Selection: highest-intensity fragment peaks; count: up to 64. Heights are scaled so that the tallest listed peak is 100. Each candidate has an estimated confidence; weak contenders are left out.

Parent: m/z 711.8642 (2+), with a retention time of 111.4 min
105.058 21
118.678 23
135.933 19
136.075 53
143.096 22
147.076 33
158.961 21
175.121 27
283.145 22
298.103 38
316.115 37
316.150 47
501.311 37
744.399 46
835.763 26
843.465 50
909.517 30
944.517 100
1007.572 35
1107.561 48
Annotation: 175.121 -> y1, 501.311 -> y5, 744.399 -> y7, 843.465 -> y8, 944.517 -> y9, 1107.561 -> y10, 316.150 -> b3, 136.075 -> Imm-Y
Likeliest peptide: SDLYTVQDGAVVR
Match confidence: 99%
Molecular formula: C61H99N17O22
Error: -0.9 ppm
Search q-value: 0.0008
Source protein: UTP--glucose-1-phosphate uridylyltransferase (LOC112290168, A0A2K1L6A2)
Location: 379-391
Protein's organism: Physcomitrium patens
Observed mass: 1421.714 Da
Residues whose order the peaks leave open: S1-L3, Q7-D8, G9-V12

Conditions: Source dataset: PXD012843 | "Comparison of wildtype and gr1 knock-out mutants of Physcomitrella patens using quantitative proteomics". Sample species: Physcomitrium patens. Experimental condition: material: protonema; treatment: high light; time: 1 h; mixed genotypes: wild type background (plastid roGFP2 sensor line) and gr1 knockout. The proteins had been digested by trypsin. Acquired on Q Exactive with HCD.